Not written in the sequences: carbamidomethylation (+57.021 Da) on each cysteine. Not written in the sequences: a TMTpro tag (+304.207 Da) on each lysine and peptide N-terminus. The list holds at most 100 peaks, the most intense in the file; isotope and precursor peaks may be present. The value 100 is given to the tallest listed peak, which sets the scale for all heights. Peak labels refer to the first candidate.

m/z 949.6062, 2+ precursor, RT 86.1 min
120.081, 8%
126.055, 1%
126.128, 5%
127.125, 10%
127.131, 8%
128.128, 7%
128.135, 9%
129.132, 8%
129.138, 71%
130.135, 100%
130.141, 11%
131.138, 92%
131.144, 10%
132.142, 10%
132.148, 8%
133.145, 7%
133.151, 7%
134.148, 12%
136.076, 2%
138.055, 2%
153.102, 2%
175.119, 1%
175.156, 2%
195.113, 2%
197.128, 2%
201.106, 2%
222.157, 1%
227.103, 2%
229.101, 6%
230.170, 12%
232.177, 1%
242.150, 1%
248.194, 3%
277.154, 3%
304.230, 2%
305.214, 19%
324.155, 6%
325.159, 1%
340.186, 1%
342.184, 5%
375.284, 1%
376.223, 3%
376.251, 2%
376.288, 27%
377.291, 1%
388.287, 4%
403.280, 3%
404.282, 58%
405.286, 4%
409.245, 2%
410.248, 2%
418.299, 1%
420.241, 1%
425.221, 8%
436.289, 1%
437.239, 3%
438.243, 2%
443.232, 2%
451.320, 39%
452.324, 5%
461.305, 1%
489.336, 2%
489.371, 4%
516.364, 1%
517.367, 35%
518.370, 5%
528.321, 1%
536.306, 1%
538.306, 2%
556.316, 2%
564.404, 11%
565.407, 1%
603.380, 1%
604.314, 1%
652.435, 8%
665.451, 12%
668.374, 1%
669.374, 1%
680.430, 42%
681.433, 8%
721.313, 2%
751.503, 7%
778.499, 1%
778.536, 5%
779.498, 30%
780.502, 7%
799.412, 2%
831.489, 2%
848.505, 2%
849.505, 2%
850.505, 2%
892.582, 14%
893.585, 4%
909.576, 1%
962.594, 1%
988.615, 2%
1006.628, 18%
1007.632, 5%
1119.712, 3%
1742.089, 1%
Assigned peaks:
| m/z | ion |
|---|---|
| 451.320 | y1 +K |
| 564.404 | y2 +I |
| 665.451 | y3 +T |
| 778.536 | y4 +L |
| 909.576 | y5 +M |
| 1006.628 | y6 +P |
| 1119.712 | y7 +L |
| 404.282 | b1 +V |
| 517.367 | b2 +I |
| 680.430 | b3 +Y |
| 779.498 | b4 +V |
| 892.582 | b5 +L |
| 988.615 | y6-H2O |
| 376.288 | a1 |
| 489.371 | a2 |
| 652.435 | a3 |
| 751.503 | a4 |
| 201.106 | internal-PM-CO |
| 229.101 | internal-PM |
| 277.154 | internal-IY |
| 342.184 | internal-LPM |
| 376.223 | internal-IYV |
| 443.232 | internal-PMLT |
| 556.316 | internal-PMLTI |
| 136.076 | Imm-Y |
| 305.214 | tag ion |
| 126.128 | tag reporter |
| 127.125 | tag reporter |
| 127.131 | tag reporter |
| 128.128 | tag reporter |
| 128.135 | tag reporter |
| 129.132 | tag reporter |
| 129.138 | tag reporter |
| 130.135 | tag reporter |
| 130.141 | tag reporter |
| 131.138 | tag reporter |
| 131.144 | tag reporter |
| 132.142 | tag reporter |
| 132.148 | tag reporter |
| 133.145 | tag reporter |
| 133.151 | tag reporter |
| 134.148 | tag reporter |
| 377.291 | a1 13C |
| 405.286 | b1 13C |
| 452.324 | y1 13C |
| 518.370 | b2 13C |
| 565.407 | y2 13C |
| 681.433 | b3 13C |
| 780.502 | b4 13C |
| 893.585 | b5 13C |
| 1007.632 | y6 13C |
Proposed sequence: VIYVLPMLTIK (confidence 99%)
Formula: C79[13C]14H158N14[15N]4O20S
Monoisotopic mass: 1897.1972 Da
Precursor error: +0.4 ppm
Intensity explained: 87%
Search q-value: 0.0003
Neutral mass: 1897.198 Da

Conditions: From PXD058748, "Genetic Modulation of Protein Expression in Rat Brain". The sample is from Rattus norvegicus. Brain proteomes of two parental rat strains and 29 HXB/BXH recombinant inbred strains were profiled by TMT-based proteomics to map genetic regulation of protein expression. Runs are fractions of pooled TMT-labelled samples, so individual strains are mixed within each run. Sample conditions: material: whole brain. Digestion enzyme: trypsin. Fragmentation was carried out by HCD, with Orbitrap Fusion as the instrument.